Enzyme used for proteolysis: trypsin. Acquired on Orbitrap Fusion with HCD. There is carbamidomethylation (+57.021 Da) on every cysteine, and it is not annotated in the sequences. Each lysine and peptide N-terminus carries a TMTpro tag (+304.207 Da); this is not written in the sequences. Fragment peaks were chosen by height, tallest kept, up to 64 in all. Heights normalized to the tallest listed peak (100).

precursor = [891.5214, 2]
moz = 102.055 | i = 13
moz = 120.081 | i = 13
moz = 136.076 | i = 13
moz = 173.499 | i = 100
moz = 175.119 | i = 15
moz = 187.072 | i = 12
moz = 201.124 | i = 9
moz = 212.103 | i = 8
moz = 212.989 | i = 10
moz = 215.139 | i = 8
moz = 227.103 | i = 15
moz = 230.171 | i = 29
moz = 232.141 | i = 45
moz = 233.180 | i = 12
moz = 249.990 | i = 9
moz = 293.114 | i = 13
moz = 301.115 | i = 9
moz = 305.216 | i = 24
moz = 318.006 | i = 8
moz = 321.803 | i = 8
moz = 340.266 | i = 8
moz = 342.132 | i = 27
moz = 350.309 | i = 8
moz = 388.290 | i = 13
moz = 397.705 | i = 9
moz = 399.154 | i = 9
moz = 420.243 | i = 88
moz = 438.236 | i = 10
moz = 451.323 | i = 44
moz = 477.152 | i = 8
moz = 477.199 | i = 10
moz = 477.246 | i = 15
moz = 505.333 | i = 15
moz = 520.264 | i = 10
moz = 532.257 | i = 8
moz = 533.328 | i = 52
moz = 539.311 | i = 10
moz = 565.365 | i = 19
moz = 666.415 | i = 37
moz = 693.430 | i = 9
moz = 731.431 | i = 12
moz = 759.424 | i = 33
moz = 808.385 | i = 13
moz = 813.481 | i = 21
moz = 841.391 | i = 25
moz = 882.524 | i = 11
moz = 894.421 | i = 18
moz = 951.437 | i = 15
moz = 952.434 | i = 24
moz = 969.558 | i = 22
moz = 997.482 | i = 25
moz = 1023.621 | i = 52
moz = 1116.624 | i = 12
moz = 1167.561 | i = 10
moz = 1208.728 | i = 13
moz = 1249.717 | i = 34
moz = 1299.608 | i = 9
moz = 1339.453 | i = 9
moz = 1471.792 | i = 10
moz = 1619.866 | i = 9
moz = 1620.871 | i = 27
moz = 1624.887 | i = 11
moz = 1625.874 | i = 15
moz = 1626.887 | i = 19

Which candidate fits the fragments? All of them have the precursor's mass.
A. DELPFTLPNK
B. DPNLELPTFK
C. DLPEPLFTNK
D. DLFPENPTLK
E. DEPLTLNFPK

C (DLPEPLFTNK).

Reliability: secure
Peak identities: [(451.323, "y1"), (565.365, "y2"), (666.415, "y3"), (813.481, "y4"), (1023.621, "y6"), (1249.717, "y8"), (420.243, "b1"), (533.328, "b2"), (759.424, "b4"), (969.558, "b6"), (1116.624, "b7"), (505.333, "a2"), (731.431, "a4"), (882.524, "precursor-H2O++"), (102.055, "imm E"), (120.081, "imm F"), (305.216, "tag ion")]